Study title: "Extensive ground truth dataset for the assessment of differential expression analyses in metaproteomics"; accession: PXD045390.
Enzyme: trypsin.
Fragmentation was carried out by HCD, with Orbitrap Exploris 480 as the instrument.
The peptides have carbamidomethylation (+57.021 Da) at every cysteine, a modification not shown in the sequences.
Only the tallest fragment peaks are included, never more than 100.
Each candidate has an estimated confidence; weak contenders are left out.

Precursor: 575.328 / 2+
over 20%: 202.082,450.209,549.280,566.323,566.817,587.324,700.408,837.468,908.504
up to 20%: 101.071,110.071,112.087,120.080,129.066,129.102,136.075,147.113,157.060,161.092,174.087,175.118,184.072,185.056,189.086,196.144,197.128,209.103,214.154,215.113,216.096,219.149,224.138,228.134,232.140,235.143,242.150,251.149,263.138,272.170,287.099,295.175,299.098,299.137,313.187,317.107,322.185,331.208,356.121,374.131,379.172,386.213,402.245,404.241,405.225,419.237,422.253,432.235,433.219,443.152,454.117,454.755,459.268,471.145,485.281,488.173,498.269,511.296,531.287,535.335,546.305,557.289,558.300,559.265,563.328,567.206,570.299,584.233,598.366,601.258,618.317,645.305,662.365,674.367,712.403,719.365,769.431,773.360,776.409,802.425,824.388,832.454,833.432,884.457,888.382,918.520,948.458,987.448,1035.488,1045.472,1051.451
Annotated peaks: 101.071 a1+, 110.071 Imm-H, 112.087 Imm-R-NH3, 129.066 int(GA), 175.118 y1+, 209.103 int(AH), 214.154 a2+, 215.113 y2-NH3+, 224.138 b2-H2O+, 228.134 int(GAV), 232.140 y2+, 242.150 b2+, 251.149 int(HL), 295.175 b3-H2O+, 313.187 b3+, 322.185 int(LAH), 331.208 y3+, 402.245 y4+, 419.237 y8++, 432.235 b4-H2O+, 433.219 b4-NH3+, 454.755 y9++, 459.268 y5+, 511.296 y10++, 535.335 a5+, 546.305 b5-NH3+, 563.328 b5+, 566.323 prec-H2O++, 566.817 prec-NH3++, 570.299 y6-NH3+, 587.324 y6+, 674.367 b6-NH3+, 700.408 y7+, 802.425 b8-NH3+, 837.468 y8+, 908.504 y9+, 918.520 b9+
Matches:
1. QLAHLQGAVGR | almost certain, 99%
Modified residues: none
Formula: C49H84N18O14
Explained intensity: 52%
Bond coverage: 10 of 10
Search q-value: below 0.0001
Neutral mass: 1148.641 Da
Residues whose order the peaks leave open: none
Further peaks fit a co-eluting peptide: NSDGNLVAM[Oxidation]GR (2+), giving 202.082 b2+, 317.107 b3+, 374.131 b4+, 379.172 y3+, 450.209 y4+, 488.173 b5+, 549.280 y5+, 601.258 b6+, 662.365 y6+, 776.409 y7+, 833.432 y8+, 948.458 y9+, 1035.488 y10+